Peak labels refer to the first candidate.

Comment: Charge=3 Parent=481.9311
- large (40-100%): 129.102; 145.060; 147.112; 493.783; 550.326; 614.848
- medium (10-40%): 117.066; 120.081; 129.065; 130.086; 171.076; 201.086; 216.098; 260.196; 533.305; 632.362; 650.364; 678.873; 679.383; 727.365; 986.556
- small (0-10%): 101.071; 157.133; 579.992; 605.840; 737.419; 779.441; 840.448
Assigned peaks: y1 +K = 147.11; y2 +L = 260.20; y9 = 986.56; y9++ = 493.78; y10++ +L = 550.33; y11++ +E = 614.85; y12++ +A = 650.36; y13++ +G = 678.87; b2 +SG = 145.06; b3 +A = 216.10; y1-H2O = 129.10; y1-NH3 = 130.09; y11-H2O++ = 605.84; a2 = 117.07; internal GA-CO = 101.07; internal GA = 129.07; internal AE = 201.09
Best candidate: SGAELGAAREEILK 99%
Calculated monoisotopic mass: 1442.7729 Da; Precursor error: -1.0 ppm; Backbone bonds with an ion: 7 of 13; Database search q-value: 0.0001; Source protein: DUF3144 domain-containing protein (PP_2053, Q88L82); Protein positions: 55-68; Stretches of unproven order: G6-I12

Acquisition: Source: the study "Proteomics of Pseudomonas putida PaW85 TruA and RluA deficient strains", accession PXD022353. In terms of species, the sample is from Pseudomonas putida KT2440. The sample: strain: PaW85 (KT2440 isogenic); material: whole cells; genotype: rluA deletion; medium: M9 glucose + casamino acids; time: mid-log phase. Protein digestion was performed with trypsin. Mass spectrometer: LTQ Orbitrap XL.